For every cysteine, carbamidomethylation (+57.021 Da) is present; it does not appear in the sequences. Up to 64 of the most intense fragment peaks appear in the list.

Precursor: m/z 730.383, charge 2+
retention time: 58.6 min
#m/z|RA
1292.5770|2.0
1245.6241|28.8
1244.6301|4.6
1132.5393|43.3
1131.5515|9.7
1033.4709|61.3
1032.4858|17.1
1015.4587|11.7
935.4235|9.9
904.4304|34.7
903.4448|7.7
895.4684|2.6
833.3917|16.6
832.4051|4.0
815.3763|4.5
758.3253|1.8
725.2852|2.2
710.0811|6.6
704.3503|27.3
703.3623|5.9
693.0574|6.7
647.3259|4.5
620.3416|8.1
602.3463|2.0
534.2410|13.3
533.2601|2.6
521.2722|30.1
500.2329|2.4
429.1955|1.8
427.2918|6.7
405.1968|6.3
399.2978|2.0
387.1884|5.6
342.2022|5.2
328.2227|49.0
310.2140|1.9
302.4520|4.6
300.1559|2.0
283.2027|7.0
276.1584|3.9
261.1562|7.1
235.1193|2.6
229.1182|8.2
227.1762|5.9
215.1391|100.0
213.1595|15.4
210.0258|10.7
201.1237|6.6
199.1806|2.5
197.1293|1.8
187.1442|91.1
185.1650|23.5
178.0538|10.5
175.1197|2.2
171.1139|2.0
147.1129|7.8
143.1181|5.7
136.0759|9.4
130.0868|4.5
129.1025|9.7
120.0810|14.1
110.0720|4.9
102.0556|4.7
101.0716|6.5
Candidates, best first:
* TLLVEAEGIEQ[+0.9840]EK (secure)
Modified residues: deamidation on Q11; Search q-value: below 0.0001; Source protein: Pregnancy zone protein (PZP, P20742); Measured neutral mass: 1458.751 Da
Peak annotations: {"147.1129": "y1", "276.1584": "y2", "405.1968": "y3", "534.2410": "y4", "647.3259": "y5", "704.3503": "y6", "833.3917": "y7", "904.4304": "y8", "1033.4709": "y9", "1132.5393": "y10", "1245.6241": "y11", "215.1391": "b2", "328.2227": "b3", "427.2918": "b4", "129.1025": "y1-H2O", "130.0868": "y1-NH3", "387.1884": "y3-H2O", "815.3763": "y7-H2O", "1015.4587": "y9-H2O", "197.1293": "b2-H2O", "310.2140": "b3-H2O", "187.1442": "a2", "399.2978": "a4", "143.1181": "int(GI-CO)", "171.1139": "int(GI)", "185.1650": "int(LV-CO)", "199.1806": "int(LL-CO)", "201.1237": "int(VE-CO)", "213.1595": "int(LV)", "227.1762": "int(LL)", "229.1182": "int(VE)", "300.1559": "int(VEA)", "342.2022": "int(LVE)", "429.1955": "int(VEAE)", "102.0556": "immonium E"}

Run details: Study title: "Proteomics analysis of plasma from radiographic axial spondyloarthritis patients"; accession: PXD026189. The biological material was derived from Homo sapiens. Sample conditions: material: depleted plasma; treatment: adalimumab; clinical group: axial spondyloarthritis, responder. The peptides come from proteins digested with trypsin. Data were collected on Q Exactive HF.